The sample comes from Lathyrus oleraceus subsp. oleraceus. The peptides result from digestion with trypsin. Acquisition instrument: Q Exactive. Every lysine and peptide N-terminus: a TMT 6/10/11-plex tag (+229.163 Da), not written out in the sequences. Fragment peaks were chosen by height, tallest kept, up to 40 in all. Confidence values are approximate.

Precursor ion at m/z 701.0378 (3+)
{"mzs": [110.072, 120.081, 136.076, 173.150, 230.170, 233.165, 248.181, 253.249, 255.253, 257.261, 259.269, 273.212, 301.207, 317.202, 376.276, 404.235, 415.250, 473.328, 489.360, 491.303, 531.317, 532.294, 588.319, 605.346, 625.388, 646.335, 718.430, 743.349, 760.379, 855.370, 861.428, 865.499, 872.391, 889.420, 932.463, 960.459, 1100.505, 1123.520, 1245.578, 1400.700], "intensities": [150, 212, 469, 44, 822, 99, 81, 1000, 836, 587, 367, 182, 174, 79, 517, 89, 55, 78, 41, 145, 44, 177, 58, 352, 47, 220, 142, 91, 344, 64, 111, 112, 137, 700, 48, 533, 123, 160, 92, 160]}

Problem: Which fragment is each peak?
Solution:
120.081: Imm-F
136.076: Imm-Y
230.170: intact tag
317.202: b1
376.276: y1
404.235: b2
491.303: y2
532.294: b3
588.319: y3-NH3
605.346: y3
646.335: b4
718.430: y4
743.349: b5-NH3
760.379: b5
861.428: a6
865.499: y5
872.391: b6-NH3
889.420: b6
932.463: a7
960.459: b7
1123.520: b8

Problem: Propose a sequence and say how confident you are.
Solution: {"SSQNNEAYLFINDK": "confident, 99%"}

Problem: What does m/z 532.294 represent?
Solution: m/z 532.294 corresponds to b3, i.e. the first 3 residues (SSQ), charge 1+.